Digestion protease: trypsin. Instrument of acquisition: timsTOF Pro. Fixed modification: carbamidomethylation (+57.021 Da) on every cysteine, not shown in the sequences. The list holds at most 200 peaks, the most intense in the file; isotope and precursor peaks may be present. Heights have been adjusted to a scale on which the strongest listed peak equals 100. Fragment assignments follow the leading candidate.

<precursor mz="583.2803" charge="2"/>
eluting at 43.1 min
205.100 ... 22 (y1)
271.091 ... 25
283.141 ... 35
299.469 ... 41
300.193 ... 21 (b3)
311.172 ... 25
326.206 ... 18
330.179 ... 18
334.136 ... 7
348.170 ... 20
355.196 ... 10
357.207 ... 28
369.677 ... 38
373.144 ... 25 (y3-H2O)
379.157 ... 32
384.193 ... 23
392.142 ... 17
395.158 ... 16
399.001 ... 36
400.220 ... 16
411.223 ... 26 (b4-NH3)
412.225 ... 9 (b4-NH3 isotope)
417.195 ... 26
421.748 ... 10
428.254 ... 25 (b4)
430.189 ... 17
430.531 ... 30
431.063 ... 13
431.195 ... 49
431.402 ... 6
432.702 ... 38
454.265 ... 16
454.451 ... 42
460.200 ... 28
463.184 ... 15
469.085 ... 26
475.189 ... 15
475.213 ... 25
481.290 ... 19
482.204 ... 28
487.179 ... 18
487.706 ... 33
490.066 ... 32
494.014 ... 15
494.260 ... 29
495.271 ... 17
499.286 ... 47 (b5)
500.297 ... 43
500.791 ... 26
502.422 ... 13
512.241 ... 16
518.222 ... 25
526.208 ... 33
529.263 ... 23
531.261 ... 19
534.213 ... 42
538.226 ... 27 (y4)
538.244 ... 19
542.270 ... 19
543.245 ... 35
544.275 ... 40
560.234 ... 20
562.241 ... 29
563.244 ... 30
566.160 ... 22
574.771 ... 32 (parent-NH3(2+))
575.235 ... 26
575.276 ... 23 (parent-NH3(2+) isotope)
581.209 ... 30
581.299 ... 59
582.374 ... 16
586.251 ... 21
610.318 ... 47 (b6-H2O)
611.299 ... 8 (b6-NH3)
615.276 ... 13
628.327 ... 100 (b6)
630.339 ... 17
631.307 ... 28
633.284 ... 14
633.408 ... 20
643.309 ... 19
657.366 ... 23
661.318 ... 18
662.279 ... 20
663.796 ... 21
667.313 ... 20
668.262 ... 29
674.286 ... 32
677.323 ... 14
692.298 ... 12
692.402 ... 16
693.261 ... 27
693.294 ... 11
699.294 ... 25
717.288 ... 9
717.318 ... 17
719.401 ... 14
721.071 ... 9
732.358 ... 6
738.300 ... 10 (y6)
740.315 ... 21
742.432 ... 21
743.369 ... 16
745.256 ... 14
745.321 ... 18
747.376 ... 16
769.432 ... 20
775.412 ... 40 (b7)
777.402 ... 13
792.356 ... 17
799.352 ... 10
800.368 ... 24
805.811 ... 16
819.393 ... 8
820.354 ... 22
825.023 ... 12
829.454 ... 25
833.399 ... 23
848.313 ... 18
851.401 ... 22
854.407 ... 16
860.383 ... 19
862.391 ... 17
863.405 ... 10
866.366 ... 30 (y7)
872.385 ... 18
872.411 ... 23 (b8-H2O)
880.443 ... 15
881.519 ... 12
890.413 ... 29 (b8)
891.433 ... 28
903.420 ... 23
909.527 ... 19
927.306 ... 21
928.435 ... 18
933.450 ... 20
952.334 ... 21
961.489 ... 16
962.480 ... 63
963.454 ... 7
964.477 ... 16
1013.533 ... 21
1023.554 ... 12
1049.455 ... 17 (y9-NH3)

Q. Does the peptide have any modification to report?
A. No, nothing to report.

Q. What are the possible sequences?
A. VVTQAEFDAW
ID confidence: very strong

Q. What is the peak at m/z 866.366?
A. That peak, m/z 866.366, is y7: the last 7 residues (QAEFDAW), charge 1+.

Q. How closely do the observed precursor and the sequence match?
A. The m/z should be 583.2798 in theory, so the error is +0.8 ppm.